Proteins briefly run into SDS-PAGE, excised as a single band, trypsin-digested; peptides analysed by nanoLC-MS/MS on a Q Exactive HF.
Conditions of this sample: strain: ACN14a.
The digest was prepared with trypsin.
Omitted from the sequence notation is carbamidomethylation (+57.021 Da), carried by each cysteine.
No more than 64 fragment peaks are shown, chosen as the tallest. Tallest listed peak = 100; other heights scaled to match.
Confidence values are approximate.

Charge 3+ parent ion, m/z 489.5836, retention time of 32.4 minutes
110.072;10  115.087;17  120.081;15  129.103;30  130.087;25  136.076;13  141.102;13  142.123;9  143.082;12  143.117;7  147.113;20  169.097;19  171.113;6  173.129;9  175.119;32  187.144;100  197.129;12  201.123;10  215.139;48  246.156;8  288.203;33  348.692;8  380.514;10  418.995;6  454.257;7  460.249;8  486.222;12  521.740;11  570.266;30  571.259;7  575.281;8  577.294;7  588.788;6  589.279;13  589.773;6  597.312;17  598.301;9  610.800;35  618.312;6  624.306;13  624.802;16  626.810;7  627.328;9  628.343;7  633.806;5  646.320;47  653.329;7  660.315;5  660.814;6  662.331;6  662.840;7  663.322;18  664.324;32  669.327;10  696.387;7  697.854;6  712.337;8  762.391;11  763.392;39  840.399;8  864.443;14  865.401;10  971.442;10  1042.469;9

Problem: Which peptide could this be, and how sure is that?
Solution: TILPAMQDHGVER
Posterior probability: 0.99
Not ruled out: -

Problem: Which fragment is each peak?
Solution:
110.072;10 [H immonium]  115.087;17 [unassigned]  120.081;15 [unassigned]  129.103;30 [unassigned]  130.087;25 [unassigned]  136.076;13 [unassigned]  141.102;13 [unassigned]  142.123;9 [unassigned]  143.082;12 [unassigned]  143.117;7 [unassigned]  147.113;20 [unassigned]  169.097;19 [unassigned]  171.113;6 [unassigned]  173.129;9 [unassigned]  175.119;32 [y1]  187.144;100 [a2]  197.129;12 [b2-H2O]  201.123;10 [unassigned]  215.139;48 [b2]  246.156;8 [unassigned]  288.203;33 [unassigned]  348.692;8 [unassigned]  380.514;10 [y10^3+]  418.995;6 [unassigned]  454.257;7 [unassigned]  460.249;8 [y4]  486.222;12 [y8^2+]  521.740;11 [y9^2+]  570.266;30 [y10^2+]  571.259;7 [unassigned]  575.281;8 [unassigned]  577.294;7 [unassigned]  588.788;6 [unassigned]  589.279;13 [unassigned]  589.773;6 [unassigned]  597.312;17 [y5]  598.301;9 [unassigned]  610.800;35 [unassigned]  618.312;6 [unassigned]  624.306;13 [unassigned]  624.802;16 [unassigned]  626.810;7 [y11^2+]  627.328;9 [unassigned]  628.343;7 [unassigned]  633.806;5 [unassigned]  646.320;47 [unassigned]  653.329;7 [unassigned]  660.315;5 [unassigned]  660.814;6 [unassigned]  662.331;6 [unassigned]  662.840;7 [unassigned]  663.322;18 [unassigned]  664.324;32 [unassigned]  669.327;10 [unassigned]  696.387;7 [unassigned]  697.854;6 [unassigned]  712.337;8 [y6]  762.391;11 [unassigned]  763.392;39 [unassigned]  840.399;8 [y7]  864.443;14 [unassigned]  865.401;10 [unassigned]  971.442;10 [y8]  1042.469;9 [y9]